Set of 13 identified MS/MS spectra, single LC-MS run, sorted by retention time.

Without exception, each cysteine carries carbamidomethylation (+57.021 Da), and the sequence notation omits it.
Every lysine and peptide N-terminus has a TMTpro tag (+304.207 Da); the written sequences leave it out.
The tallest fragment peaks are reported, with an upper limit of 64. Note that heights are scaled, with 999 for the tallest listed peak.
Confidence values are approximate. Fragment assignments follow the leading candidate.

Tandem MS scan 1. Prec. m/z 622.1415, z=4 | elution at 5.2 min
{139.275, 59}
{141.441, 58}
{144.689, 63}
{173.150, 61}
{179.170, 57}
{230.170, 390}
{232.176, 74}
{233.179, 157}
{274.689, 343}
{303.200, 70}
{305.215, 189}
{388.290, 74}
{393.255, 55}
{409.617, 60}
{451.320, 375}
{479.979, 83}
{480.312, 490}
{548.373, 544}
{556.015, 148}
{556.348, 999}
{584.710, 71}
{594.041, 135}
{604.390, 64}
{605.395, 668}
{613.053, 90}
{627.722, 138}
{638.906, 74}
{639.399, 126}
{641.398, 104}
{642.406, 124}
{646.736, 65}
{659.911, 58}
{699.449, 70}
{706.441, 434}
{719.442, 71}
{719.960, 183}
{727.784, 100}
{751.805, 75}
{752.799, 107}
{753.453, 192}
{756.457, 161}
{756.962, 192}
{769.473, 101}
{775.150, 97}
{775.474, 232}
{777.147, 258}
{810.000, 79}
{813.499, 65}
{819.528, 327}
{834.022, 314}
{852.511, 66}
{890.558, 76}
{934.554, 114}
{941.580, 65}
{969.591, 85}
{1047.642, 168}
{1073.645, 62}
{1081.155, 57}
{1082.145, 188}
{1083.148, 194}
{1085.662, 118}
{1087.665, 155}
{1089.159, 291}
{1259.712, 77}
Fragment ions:
y2++: 274.689
y3++: 303.200
intact tag: 305.215
b3+++: 409.617
y1: 451.320
b5+++: 480.312
y2: 548.373
b7+++: 556.348
b8+++: 594.041
y3: 605.395
b9+++: 627.722
b10+++: 646.736
y4: 706.441
b5++: 719.960
y5: 819.528
b7++: 834.022
b8++: 890.558
y6: 934.554
b10++: 969.591
y7: 1047.642
y9: 1259.712
Sequence: GKKPDIDITGPK (confident)
Precursor mass error: -2.1 ppm; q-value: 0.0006; Precursor neutral mass: 2484.537 Da

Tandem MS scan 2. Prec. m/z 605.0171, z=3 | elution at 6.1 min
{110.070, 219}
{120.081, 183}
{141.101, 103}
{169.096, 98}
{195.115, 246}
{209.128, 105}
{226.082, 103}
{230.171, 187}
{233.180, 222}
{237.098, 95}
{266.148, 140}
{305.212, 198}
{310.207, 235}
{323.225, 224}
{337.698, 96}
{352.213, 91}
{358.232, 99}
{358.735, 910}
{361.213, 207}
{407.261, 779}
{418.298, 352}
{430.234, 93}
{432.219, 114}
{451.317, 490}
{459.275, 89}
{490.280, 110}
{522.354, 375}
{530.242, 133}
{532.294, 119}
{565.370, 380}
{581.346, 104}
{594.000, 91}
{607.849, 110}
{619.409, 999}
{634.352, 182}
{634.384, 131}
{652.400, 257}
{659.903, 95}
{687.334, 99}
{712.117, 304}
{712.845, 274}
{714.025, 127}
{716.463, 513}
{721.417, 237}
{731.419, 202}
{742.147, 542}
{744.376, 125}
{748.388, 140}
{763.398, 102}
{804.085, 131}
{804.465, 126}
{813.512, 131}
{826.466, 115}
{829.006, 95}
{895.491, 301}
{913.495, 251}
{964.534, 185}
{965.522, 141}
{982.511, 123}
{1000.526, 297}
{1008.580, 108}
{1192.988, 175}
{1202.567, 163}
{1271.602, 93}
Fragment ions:
Imm-F: 120.081
int PA-CO: 141.101
int PA: 169.096
int PPA: 266.148
intact tag: 305.212
y3++: 310.207
y4++: 358.735
y5++: 407.261
b1: 418.298
y1: 451.317
y2: 522.354
b2: 565.370
y3: 619.409
b3-H2O: 634.384
b3: 652.400
y4: 716.463
b4-H2O: 721.417
y5: 813.512
b5: 826.466
b6-H2O: 895.491
b6: 913.495
b7-H2O: 982.511
b7: 1000.526
Sequence: LFSSSSSPPPAK (confident)
Precursor mass error: +0.9 ppm; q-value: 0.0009; Precursor neutral mass: 1812.029 Da

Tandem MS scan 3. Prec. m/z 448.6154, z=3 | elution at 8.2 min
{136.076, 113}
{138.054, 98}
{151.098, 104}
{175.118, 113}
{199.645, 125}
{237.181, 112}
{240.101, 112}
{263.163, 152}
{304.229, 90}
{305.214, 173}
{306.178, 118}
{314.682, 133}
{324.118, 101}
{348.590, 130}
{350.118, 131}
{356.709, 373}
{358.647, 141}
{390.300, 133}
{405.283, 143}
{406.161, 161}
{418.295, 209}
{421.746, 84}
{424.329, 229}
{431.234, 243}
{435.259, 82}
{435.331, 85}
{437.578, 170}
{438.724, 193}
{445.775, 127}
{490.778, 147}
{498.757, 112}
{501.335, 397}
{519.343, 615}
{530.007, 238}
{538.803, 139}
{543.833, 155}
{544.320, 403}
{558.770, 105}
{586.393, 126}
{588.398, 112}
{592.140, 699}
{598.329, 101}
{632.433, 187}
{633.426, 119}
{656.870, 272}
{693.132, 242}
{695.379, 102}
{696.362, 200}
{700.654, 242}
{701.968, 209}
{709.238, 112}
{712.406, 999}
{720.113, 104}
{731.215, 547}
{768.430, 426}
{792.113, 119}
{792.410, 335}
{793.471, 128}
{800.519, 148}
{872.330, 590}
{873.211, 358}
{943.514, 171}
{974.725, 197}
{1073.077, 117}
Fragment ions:
y1: 175.118
intact tag: 305.214
y6++: 356.709
a1: 390.300
b1: 418.295
y3: 431.234
b2-H2O: 501.335
b2: 519.343
y4: 544.320
y5-NH3: 598.329
b3: 632.433
y6-NH3: 695.379
y6: 712.406
b5: 800.519
Sequence: LTLPALQQR (confident)
Precursor mass error: -1.0 ppm; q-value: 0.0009; Precursor neutral mass: 1342.824 Da

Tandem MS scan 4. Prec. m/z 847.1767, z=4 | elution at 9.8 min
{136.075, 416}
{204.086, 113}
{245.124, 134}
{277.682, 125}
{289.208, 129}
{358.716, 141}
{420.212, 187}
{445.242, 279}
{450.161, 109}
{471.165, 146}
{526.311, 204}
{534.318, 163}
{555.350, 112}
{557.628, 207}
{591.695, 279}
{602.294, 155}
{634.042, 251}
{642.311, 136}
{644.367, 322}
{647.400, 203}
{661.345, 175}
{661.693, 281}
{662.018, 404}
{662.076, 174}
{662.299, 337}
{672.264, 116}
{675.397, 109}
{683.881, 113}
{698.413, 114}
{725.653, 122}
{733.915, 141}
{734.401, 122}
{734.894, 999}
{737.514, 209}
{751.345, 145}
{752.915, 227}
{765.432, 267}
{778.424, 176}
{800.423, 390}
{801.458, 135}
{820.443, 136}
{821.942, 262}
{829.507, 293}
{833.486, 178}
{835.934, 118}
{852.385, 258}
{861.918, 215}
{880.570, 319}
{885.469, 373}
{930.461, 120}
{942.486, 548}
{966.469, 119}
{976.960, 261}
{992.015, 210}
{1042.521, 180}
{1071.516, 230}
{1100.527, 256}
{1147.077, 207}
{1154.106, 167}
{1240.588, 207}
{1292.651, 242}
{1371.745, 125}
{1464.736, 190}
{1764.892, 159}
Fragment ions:
Imm-Y: 136.075
y2-NH3: 245.124
b4++: 526.311
b8++: 734.894
b1: 737.514
y6: 751.345
b9++: 800.423
b10++: 835.934
y7: 852.385
b11++: 885.469
b12++: 942.486
b13++: 992.015
y11: 1240.588
Sequence: KPGCSSWGMAVNVYSTSITQETMSR (probable)
Precursor mass error: +0.5 ppm; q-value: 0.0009; Precursor neutral mass: 3384.678 Da

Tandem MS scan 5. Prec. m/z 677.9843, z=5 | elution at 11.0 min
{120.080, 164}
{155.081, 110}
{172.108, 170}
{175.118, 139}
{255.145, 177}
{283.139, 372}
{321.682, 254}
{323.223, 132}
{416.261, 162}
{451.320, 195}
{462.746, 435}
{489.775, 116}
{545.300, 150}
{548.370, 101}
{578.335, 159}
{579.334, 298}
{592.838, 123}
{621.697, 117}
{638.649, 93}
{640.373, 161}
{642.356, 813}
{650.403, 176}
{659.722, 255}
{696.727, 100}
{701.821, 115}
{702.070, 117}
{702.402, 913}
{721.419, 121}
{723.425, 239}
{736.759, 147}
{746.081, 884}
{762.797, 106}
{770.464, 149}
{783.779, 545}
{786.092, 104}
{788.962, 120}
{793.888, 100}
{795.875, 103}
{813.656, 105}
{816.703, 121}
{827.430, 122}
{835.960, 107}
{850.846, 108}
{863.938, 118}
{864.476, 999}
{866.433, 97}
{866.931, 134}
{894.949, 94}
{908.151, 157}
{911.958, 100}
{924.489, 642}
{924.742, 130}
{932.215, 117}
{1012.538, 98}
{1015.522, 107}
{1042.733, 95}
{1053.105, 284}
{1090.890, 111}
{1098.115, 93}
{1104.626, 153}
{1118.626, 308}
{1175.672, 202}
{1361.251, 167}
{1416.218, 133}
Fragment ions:
int PG: 155.081
y1: 175.118
int PGQ: 283.139
y6++: 321.682
y4: 416.261
y9++: 462.746
y5: 545.300
b11+++: 621.697
y6: 642.356
b13+++: 702.402
b14+++: 746.081
b15+++: 783.779
y8: 827.430
y9: 924.489
b13++: 1053.105
b14++: 1118.626
Sequence: KVQQELSRPGMLEMLLPGQPEAVAR (probable)
Precursor mass error: -0.6 ppm; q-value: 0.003; Precursor neutral mass: 3384.885 Da

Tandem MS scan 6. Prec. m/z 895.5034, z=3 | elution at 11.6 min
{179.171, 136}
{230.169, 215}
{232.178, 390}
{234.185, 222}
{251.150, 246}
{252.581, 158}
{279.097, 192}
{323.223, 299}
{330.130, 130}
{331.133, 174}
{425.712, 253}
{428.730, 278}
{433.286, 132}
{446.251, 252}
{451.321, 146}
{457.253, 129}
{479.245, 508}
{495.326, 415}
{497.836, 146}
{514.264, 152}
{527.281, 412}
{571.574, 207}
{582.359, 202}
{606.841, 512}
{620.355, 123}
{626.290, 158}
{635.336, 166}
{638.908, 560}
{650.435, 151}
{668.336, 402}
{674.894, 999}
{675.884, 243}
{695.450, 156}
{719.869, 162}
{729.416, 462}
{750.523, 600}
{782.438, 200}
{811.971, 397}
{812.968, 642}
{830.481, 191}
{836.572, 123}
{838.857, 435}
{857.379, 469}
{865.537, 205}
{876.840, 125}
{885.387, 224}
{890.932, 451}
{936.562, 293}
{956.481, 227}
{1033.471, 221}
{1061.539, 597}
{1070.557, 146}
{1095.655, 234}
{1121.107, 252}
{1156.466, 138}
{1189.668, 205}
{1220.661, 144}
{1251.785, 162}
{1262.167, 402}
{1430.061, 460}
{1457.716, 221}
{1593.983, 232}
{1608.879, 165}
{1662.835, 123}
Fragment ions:
y1: 451.321
y2: 582.359
b6++: 674.894
y3: 695.450
b8++: 812.968
b2: 836.572
y11: 1662.835
Sequence: VKWPNDIYYSDLMK (probable)
Precursor mass error: +0.7 ppm; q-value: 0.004; Precursor neutral mass: 2683.488 Da

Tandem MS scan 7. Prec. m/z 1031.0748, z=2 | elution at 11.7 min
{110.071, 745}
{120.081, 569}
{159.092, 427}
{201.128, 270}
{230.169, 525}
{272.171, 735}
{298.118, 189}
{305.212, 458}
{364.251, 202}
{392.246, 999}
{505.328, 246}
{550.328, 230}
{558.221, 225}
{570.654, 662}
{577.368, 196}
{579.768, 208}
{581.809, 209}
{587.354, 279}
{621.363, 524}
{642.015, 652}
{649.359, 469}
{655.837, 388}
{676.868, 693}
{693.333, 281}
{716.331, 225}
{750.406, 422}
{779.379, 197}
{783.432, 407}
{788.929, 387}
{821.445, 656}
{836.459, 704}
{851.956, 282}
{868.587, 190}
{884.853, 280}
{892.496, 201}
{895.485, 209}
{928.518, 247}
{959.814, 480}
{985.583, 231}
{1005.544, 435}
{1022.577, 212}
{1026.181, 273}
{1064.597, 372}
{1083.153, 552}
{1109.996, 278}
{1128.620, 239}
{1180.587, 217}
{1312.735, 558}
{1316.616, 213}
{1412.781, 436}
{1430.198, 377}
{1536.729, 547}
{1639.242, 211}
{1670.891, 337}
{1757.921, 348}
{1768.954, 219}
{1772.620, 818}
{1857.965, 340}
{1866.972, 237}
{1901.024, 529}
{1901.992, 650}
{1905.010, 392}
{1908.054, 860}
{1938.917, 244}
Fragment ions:
Imm-W: 159.092
y2: 272.171
intact tag: 305.212
a1: 364.251
b1: 392.246
a2: 550.328
y5: 587.354
a3: 621.363
b3: 649.359
b4: 750.406
y7-NH3: 783.432
b5: 821.445
y8: 928.518
y13: 1412.781
Sequence: SWATAIQAQVNTLTPR (probable)
Precursor mass error: +0.5 ppm; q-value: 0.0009; Precursor neutral mass: 2060.135 Da

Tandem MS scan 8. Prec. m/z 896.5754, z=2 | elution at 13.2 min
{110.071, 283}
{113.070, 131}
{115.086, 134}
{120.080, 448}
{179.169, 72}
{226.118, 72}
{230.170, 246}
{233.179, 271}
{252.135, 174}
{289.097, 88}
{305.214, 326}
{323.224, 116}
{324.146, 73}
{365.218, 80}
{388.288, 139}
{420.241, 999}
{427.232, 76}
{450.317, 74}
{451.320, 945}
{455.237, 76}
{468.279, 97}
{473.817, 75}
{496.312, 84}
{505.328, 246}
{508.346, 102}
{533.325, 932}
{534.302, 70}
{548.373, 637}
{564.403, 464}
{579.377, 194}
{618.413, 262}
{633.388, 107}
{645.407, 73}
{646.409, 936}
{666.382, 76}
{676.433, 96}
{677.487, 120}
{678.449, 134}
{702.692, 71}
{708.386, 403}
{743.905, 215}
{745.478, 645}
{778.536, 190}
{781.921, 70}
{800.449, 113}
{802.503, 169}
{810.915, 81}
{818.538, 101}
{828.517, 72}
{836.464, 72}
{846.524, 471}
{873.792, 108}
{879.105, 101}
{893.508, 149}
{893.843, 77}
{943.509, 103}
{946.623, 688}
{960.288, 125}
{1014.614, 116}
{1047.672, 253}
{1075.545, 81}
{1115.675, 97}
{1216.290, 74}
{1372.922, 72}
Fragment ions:
intact tag: 305.214
b1: 420.241
y1: 451.320
y6++: 473.817
int PATIL: 496.312
a2: 505.328
b2: 533.325
y2: 564.403
a3: 618.413
b3: 646.409
y3: 677.487
y10-NH3++: 678.449
b4: 745.478
y4: 778.536
b5-H2O: 828.517
b5: 846.524
y6: 946.623
b7: 1014.614
y7: 1047.672
Sequence: DLIVTPATILK (confident)
Precursor mass error: -0.2 ppm; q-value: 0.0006; Precursor neutral mass: 1791.136 Da

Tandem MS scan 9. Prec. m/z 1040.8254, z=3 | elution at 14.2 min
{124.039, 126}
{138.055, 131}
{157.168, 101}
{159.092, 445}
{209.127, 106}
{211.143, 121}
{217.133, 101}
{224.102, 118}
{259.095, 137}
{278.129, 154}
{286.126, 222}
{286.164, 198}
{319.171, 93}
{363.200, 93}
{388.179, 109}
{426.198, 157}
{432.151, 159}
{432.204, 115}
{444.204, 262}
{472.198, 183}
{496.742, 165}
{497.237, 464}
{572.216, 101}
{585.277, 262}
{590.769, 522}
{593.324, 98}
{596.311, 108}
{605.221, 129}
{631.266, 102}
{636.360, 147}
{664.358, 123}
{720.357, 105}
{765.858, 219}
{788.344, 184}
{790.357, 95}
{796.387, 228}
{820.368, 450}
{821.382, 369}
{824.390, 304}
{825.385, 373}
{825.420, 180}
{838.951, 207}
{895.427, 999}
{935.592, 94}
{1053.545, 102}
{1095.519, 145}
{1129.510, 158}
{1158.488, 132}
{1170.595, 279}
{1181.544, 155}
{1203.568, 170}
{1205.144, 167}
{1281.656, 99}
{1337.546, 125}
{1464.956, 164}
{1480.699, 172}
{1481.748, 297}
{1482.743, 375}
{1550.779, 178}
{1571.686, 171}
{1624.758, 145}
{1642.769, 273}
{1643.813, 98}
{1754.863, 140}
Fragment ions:
Imm-W: 159.092
y3: 363.200
b4: 593.324
a5: 636.360
b5: 664.358
y14++: 821.382
b6: 824.390
y6: 825.420
b7: 895.427
y13: 1481.748
y13 iso1: 1482.743
y14-NH3: 1624.758
y15: 1754.863
Sequence: GSSGACAPMGWLCPSSASNLWLYTSR (probable)
Precursor mass error: -1.4 ppm; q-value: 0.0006; Precursor neutral mass: 3119.454 Da

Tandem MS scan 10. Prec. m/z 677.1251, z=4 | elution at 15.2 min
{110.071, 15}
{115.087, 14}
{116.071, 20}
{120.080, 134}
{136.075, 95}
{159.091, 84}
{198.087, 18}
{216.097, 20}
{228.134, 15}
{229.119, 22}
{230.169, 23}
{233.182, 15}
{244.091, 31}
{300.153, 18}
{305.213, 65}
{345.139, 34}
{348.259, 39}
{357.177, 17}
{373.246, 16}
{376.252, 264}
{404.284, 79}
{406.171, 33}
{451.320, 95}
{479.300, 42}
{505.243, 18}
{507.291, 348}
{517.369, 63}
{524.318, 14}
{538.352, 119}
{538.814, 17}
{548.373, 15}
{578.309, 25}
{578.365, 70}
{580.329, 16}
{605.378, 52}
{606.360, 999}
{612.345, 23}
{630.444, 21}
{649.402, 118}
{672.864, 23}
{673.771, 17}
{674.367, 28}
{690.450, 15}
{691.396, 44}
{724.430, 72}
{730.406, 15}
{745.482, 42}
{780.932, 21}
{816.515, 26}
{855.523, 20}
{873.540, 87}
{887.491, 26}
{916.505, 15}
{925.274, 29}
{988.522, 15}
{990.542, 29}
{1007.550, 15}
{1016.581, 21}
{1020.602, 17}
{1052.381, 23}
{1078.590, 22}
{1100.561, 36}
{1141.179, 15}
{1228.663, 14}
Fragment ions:
Imm-F: 120.080
Imm-Y: 136.075
Imm-W: 159.091
int DAG: 244.091
int LDA: 300.153
intact tag: 305.213
int TNE: 345.139
int NEL: 357.177
b1: 404.284
int QNY: 406.171
y1: 451.320
int VQNY: 505.243
b2: 517.369
y2: 538.352
b3: 630.444
prec-NH3++++: 672.864
y3: 724.430
b4: 745.482
b5: 816.515
b6-H2O: 855.523
b6: 873.540
y4: 887.491
b7: 1020.602
y7: 1228.663
Sequence: VLLDAGFTNELVQNYWSK (confident)
Precursor mass error: -0.3 ppm; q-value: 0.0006; Precursor neutral mass: 2704.471 Da

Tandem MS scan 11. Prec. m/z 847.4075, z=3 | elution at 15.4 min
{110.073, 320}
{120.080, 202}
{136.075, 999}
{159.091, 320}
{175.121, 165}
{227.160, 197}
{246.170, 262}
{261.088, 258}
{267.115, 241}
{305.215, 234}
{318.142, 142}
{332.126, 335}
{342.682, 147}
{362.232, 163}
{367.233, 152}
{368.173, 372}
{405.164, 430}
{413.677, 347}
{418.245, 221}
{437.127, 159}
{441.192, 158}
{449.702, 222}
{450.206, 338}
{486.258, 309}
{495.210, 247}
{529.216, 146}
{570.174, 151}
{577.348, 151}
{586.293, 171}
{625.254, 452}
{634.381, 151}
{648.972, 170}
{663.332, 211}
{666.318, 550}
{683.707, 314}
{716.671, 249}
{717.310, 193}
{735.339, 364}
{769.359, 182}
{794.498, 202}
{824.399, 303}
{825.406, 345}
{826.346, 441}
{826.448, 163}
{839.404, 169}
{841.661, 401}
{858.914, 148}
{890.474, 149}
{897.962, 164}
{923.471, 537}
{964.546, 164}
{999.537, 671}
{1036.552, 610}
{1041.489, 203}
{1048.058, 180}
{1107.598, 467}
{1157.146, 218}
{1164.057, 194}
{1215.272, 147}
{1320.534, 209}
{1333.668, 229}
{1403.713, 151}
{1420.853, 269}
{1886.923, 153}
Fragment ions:
Imm-Y: 136.075
Imm-W: 159.091
y1: 175.121
intact tag: 305.215
int MEA: 332.126
b3: 666.318
y7: 824.399
b4: 826.346
y8: 923.471
y9: 1036.552
y10: 1107.598
b8: 1320.534
y13-NH3: 1403.713
Sequence: SCNCYMEALALVGAWYTAR (probable)
Precursor mass error: +0.9 ppm; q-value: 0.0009; Precursor neutral mass: 2539.201 Da

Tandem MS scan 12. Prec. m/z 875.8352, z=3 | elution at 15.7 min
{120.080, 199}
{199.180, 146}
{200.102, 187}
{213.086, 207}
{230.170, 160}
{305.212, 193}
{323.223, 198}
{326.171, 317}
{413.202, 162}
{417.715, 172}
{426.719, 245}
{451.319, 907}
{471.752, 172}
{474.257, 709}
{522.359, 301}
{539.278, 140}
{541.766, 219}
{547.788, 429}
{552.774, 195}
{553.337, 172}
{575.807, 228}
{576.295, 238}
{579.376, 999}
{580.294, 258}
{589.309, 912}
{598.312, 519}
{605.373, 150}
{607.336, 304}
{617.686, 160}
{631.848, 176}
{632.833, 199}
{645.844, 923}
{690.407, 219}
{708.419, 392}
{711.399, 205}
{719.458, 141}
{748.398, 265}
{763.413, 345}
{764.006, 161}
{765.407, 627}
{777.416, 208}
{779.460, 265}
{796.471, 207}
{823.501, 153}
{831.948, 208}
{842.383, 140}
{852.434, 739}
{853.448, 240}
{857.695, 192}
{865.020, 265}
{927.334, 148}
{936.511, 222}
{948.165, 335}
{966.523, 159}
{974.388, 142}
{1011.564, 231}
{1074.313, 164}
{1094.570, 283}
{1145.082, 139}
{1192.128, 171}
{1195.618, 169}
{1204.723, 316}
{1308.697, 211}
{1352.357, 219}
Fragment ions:
intact tag: 305.212
y1: 451.319
y2: 522.359
y3: 579.376
b3: 607.336
y4-H2O: 690.407
y4: 708.419
b5: 765.407
y5: 779.460
b6: 852.434
b8: 1094.570
b9: 1195.618
y9: 1204.723
b10: 1308.697
Sequence: QSSSASLETLLALLQAEGAK (confident)
Precursor mass error: -1.7 ppm; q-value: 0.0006; Precursor neutral mass: 2624.484 Da

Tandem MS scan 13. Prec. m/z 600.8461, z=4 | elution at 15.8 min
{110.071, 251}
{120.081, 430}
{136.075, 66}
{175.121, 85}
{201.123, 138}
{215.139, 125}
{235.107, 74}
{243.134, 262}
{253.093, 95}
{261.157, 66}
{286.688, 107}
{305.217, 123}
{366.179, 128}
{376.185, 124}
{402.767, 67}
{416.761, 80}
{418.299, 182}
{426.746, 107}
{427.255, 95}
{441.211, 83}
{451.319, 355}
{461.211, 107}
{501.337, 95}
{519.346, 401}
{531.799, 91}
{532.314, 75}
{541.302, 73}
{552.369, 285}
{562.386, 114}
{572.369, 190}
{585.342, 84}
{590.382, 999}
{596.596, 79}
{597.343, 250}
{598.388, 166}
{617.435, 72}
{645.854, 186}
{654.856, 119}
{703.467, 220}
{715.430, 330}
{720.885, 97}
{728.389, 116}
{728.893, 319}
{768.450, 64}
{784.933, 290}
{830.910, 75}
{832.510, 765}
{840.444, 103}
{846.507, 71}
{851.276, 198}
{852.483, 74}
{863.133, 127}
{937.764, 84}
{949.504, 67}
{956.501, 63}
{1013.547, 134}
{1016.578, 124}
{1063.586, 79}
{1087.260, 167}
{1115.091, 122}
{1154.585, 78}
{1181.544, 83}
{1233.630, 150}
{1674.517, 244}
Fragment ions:
Imm-H: 110.071
Imm-F: 120.081
Imm-Y: 136.075
int IE-CO: 215.139
int IE: 243.134
int DH: 253.093
int LF: 261.157
intact tag: 305.217
int LDH: 366.179
int LFD: 376.185
b1: 418.299
y4++: 426.746
int AIEL: 427.255
y1: 451.319
b2-H2O: 501.337
b2: 519.346
y6-H2O++: 531.799
y2: 552.369
a3: 562.386
b3-H2O: 572.369
b3: 590.382
prec-NH3++++: 596.596
y7++: 597.343
y8-H2O++: 645.854
y8++: 654.856
b4: 703.467
y3: 715.430
y9++: 728.389
y10++: 784.933
b5: 832.510
y11-H2O++: 840.444
y4: 852.483
y5-H2O: 949.504
y6-NH3: 1063.586
Sequence: LTAIELFDILDHYTK (confident)
Precursor mass error: -1.9 ppm; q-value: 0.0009; Precursor neutral mass: 2399.355 Da

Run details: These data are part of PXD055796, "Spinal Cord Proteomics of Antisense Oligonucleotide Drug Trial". Species of origin: Homo sapiens. Sample details: run type: fraction series; material: spinal cord tissue; extract: high-pH reversed-phase peptide fraction; fraction: 24. The peptides result from digestion with trypsin. Instrument: Orbitrap Astral, HCD.